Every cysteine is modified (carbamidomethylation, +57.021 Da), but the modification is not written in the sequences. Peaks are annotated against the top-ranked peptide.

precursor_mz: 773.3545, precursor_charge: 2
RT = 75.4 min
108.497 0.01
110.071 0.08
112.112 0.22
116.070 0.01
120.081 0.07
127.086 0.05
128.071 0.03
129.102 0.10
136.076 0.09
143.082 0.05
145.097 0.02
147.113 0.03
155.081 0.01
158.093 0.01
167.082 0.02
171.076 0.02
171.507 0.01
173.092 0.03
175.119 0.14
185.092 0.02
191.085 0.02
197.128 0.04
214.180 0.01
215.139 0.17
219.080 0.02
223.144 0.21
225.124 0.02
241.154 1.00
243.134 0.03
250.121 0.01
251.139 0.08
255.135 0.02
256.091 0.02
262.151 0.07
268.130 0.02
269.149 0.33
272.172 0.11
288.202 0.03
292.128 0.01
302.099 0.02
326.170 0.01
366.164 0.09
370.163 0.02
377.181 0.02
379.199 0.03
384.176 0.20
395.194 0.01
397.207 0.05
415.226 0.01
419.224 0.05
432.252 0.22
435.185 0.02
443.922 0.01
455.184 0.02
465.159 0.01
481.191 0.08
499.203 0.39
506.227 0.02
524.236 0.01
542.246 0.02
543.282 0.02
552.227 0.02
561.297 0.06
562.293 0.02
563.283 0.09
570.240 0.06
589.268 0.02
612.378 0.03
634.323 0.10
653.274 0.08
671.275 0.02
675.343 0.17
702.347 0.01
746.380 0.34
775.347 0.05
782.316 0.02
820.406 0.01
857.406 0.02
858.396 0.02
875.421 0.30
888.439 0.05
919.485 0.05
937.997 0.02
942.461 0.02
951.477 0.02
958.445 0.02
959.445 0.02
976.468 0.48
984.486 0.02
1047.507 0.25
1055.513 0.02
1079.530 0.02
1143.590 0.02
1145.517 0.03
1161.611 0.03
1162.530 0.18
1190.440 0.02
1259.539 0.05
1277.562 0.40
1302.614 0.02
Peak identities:
- a2, 241.154
- y9, 976.468
- y12, 1277.562
- b4, 499.203
- y7, 746.380
- b2, 269.149
- y8, 875.421
- y10, 1047.507
- y4, 432.252
- b3, 384.176
- y11, 1162.530
- y6, 675.343
- y1, 175.119
- b3-H2O, 366.164
- b4-H2O, 481.191
- b6-H2O, 653.274
- b2-H2O, 251.139
- y2, 262.151
- y5, 561.297
- b5, 570.240
- y12-H2O, 1259.539
- a1, 128.071
- int. AT, 173.092
- b7-H2O, 782.316
- y8-H2O, 857.406
- b5-H2O, 552.227
- int. DDA, 302.099
- y9-NH3, 959.445
- a5, 542.246
- y8-NH3, 858.396
- int. AT-CO, 145.097
- int. AT-H2O, 155.081
- y4-NH3, 415.226
- y1-NH3, 158.093
Leading candidate: (+26)-ELDDATEANEGLSR, probability 0.85
Modified residues: an acetaldehyde adduct on the N-terminus; Precursor error: -0.6 ppm; Matched intensity: 68%; Backbone bonds with an ion: 11 of 13; Taxon: Mus musculus; Precursor neutral mass: 1544.694 Da; Order not fixed by the main ion series: E1-L2, G11-L12

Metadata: Sampled organism(s): Mus musculus. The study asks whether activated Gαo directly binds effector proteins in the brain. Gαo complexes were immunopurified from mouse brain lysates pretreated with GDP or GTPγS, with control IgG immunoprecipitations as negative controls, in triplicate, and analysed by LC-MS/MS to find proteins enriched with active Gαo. The sample: material: whole brain lysate immunoprecipitate; treatment: anti-Gαo IP, GDP; dose: 100 µM nucleotide; extract: gel plug in-gel tryptic digest. Digest: trypsin. The measurements used Q Exactive Plus as the mass spectrometer and HCD for fragmentation.